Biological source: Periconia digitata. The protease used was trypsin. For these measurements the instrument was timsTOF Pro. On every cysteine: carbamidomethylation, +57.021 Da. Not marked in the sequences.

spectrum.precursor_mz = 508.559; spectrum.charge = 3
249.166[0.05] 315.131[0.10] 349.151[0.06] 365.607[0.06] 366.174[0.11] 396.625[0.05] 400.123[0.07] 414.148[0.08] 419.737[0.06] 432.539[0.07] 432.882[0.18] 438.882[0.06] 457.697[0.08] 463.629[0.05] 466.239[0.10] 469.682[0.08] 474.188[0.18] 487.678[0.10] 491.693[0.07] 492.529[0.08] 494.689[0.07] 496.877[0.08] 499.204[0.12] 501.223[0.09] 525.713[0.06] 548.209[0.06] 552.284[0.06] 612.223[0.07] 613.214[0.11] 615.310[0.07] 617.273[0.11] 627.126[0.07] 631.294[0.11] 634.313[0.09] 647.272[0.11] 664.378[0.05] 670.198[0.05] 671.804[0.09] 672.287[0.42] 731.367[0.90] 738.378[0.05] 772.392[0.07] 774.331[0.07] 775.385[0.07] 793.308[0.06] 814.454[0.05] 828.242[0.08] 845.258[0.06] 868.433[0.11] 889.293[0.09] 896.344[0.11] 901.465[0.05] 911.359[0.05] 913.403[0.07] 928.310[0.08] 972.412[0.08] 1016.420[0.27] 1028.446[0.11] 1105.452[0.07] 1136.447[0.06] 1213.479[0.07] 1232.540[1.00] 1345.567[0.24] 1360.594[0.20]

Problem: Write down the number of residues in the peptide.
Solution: The peptide is 13 residues long.

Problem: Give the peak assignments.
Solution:
y6 634.313
y7 +P 731.367
y8 +H 868.433
y9 +C 1028.446
y11 +GF 1232.540
y12 +Q 1360.594
b3 +YQG 349.151
b6 +FCH 793.308
y12-H2O²⁺ 671.804
y12-NH3²⁺ 672.287

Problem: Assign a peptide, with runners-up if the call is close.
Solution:
1) YQGFCHPPMSATK: 99%

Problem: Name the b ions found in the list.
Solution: b3 and b6.